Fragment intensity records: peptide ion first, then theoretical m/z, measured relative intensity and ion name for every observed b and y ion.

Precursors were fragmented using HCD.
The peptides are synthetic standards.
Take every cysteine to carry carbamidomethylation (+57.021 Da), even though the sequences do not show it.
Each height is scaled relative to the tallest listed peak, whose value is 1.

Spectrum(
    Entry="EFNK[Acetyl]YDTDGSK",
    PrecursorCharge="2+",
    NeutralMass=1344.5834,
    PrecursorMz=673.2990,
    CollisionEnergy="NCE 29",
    ms2=[
    (147.113, 0.05, "y1"),
    (234.145, 0.05, "y2"),
    (277.118, 0.08, "b2"),
    (291.166, 0.22, "y3"),
    (391.161, 0.03, "b3"),
    (406.193, 0.12, "y4"),
    (478.222, 0.10, "y8(2+)"),
    (507.241, 0.26, "y5"),
    (535.243, 0.13, "y9(2+)"),
    (561.267, 0.06, "b4"),
    (608.778, 0.04, "y10(2+)"),
    (622.268, 0.61, "y6"),
    (785.331, 1.00, "y7"),
    (955.437, 0.27, "y8"),
    (1069.480, 0.29, "y9")
]
)

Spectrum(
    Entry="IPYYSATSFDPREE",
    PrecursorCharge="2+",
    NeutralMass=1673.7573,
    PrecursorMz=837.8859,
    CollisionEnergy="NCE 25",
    ms2=[
    (211.144, 0.06, "b2"),
    (374.207, 0.06, "b3"),
    (530.257, 1.00, "y4"),
    (537.271, 0.05, "b4"),
    (624.303, 0.03, "b5"),
    (645.284, 0.02, "y5"),
    (695.340, 0.03, "b6"),
    (732.818, 0.01, "y12(2+)"),
    (781.344, 0.20, "y13(2+)"),
    (792.352, 0.03, "y6"),
    (796.388, 0.02, "b7"),
    (879.384, 0.05, "y7"),
    (980.432, 0.06, "y8"),
    (1051.469, 0.04, "y9"),
    (1138.501, 0.09, "y10"),
    (1145.515, 0.27, "b10"),
    (1301.564, 0.06, "y11"),
    (1464.628, 0.04, "y12")
]
)

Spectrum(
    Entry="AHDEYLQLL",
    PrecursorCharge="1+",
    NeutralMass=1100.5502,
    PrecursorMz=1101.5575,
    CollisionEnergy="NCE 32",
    ms2=[
    (132.102, 0.03, "y1"),
    (209.103, 0.64, "b2"),
    (324.130, 0.53, "b3"),
    (453.173, 0.90, "b4"),
    (616.236, 1.00, "b5"),
    (729.320, 0.67, "b6"),
    (857.379, 0.43, "b7"),
    (970.463, 0.15, "b8")
]
)

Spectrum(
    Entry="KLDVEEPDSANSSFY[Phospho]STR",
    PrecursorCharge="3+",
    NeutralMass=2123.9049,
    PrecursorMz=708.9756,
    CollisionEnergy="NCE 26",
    ms2=[
    (175.119, 0.06, "y1"),
    (276.167, 0.03, "y2"),
    (357.213, 0.07, "b3"),
    (363.199, 0.20, "y3"),
    (377.152, 0.28, "y5(2+)"),
    (420.668, 0.27, "y6(2+)"),
    (456.282, 0.14, "b4"),
    (463.727, 0.05, "b8(2+)"),
    (464.184, 0.24, "y7(2+)"),
    (507.243, 0.17, "b9(2+)"),
    (521.206, 0.15, "y8(2+)"),
    (542.761, 0.06, "b10(2+)"),
    (556.724, 0.03, "y9(2+)"),
    (585.324, 0.18, "b5"),
    (599.783, 0.13, "b11(2+)"),
    (606.228, 0.67, "y4"),
    (643.299, 0.38, "b12(2+)"),
    (686.815, 0.03, "b13(2+)"),
    (706.280, 0.41, "y12(2+)"),
    (714.367, 0.89, "b6"),
    (753.297, 1.00, "y5"),
    (840.329, 0.95, "y6"),
    (926.447, 0.34, "b8"),
    (927.361, 0.71, "y7"),
    (1013.479, 0.34, "b9"),
    (1041.404, 0.47, "y8"),
    (1084.516, 0.60, "b10"),
    (1112.441, 0.06, "y9"),
    (1198.559, 0.26, "b11"),
    (1285.591, 0.07, "b12")
]
)

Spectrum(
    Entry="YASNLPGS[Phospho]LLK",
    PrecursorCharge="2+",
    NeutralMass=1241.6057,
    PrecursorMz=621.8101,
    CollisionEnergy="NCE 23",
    ms2=[
    (147.113, 0.09, "y1"),
    (235.108, 0.32, "b2"),
    (260.197, 0.06, "y2"),
    (322.140, 0.07, "b3"),
    (436.183, 0.06, "b4"),
    (504.760, 0.14, "y9(2+)"),
    (540.279, 0.05, "y4"),
    (549.267, 0.36, "b5"),
    (694.354, 1.00, "y6"),
    (807.438, 0.12, "y7"),
    (921.481, 0.10, "y8"),
    (1008.513, 0.38, "y9"),
    (1079.550, 0.07, "y10")
]
)

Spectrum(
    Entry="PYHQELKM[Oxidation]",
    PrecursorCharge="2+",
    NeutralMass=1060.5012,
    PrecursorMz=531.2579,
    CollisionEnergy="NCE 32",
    ms2=[
    (166.053, 1.00, "y1"),
    (261.123, 0.14, "b2"),
    (294.148, 0.29, "y2"),
    (328.145, 0.05, "b5(2+)"),
    (398.182, 0.24, "b3"),
    (401.200, 0.62, "y6(2+)"),
    (407.232, 0.12, "y3"),
    (448.735, 0.08, "b7(2+)"),
    (482.731, 0.21, "y7(2+)"),
    (526.241, 0.12, "b4"),
    (536.275, 0.10, "y4"),
    (655.283, 0.33, "b5"),
    (664.333, 0.16, "y5"),
    (768.367, 0.31, "b6"),
    (801.392, 0.38, "y6"),
    (896.462, 0.13, "b7"),
    (964.456, 0.09, "y7")
]
)

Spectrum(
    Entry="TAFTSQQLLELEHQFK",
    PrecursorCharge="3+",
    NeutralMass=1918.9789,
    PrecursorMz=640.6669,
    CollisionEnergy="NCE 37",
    ms2=[
    (147.113, 0.14, "y1"),
    (173.092, 1.00, "b2"),
    (280.153, 0.02, "y4(2+)"),
    (294.181, 0.20, "y2"),
    (320.160, 0.15, "b3"),
    (421.208, 0.04, "b4"),
    (422.240, 0.24, "y3"),
    (465.738, 0.02, "y7(2+)"),
    (522.280, 0.07, "y8(2+)"),
    (559.299, 0.67, "y4"),
    (578.822, 0.02, "y9(2+)"),
    (636.299, 0.03, "b6"),
    (642.851, 0.02, "y10(2+)"),
    (688.341, 0.32, "y5"),
    (706.880, 0.02, "y11(2+)"),
    (750.396, 0.21, "y12(2+)"),
    (764.357, 0.04, "b7"),
    (800.920, 0.03, "y13(2+)"),
    (801.425, 0.39, "y6"),
    (877.441, 0.01, "b8"),
    (930.468, 0.45, "y7"),
    (1043.552, 0.48, "y8"),
    (1156.636, 0.26, "y9"),
    (1284.695, 0.07, "y10"),
    (1412.753, 0.01, "y11"),
    (1499.785, 0.03, "y12")
]
)

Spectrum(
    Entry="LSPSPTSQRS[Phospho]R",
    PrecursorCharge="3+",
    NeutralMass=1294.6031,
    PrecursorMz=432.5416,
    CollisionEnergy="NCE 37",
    ms2=[
    (175.119, 1.00, "y1"),
    (201.123, 0.45, "b2"),
    (385.208, 0.15, "b4"),
    (911.409, 0.09, "y7")
]
)